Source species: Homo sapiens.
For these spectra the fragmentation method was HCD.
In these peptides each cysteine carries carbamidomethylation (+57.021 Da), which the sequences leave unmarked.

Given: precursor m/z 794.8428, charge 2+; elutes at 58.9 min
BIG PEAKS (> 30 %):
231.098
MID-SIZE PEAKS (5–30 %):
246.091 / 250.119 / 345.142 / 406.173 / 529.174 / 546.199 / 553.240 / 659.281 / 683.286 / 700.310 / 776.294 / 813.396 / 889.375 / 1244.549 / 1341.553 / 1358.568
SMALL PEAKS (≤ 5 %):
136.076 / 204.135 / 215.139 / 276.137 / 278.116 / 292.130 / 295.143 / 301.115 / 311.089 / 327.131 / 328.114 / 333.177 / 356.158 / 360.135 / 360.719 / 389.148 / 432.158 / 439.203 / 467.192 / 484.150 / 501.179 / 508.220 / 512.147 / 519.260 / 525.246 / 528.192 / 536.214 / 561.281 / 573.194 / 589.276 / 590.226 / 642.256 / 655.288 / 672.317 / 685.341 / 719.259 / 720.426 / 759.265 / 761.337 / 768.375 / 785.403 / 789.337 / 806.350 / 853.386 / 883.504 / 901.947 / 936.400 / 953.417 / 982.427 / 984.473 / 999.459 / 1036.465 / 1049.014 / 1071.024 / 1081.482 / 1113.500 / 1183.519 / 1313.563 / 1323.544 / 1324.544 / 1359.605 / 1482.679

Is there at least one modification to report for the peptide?
Nope.

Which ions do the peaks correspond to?
y2 +PD 231.098
y3 +N 345.142
y5 +NM 590.226
y6 +E 719.259
y7 +G 776.294
y8 +I 889.375
y10 +FF 1183.519
b2 +NY 278.116
b3 +Q 406.173
b4 +F 553.240
b5 +F 700.310
b6 +I 813.396
b8 +GE 999.459
b9 +N 1113.500
b10 +M 1244.549
b11 +N 1358.568
y3-H2O 327.131
y3-NH3 328.114
y5-NH3 573.194
y7-NH3 759.265
b3-NH3 389.148
b4-NH3 536.214
b5-NH3 683.286
b7-NH3 853.386
b8-NH3 982.427
b11-NH3 1341.553
a2 250.119
a4 525.246
a5 672.317
a6 785.403
internal NM 246.091
internal QF 276.137
internal YQ 292.130
internal FF 295.143
internal GEN 301.115
internal NMN 360.135
internal GENM 432.158
imm(Y) 136.076

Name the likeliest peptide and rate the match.
- NYQFFIGENMNPD, 99%

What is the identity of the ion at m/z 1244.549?
m/z 1244.549: b10, the first 10 residues (NYQFFIGENM), charge 1+.

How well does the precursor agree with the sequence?
Taking 794.8405 as the calculated m/z, the error equals +2.9 ppm.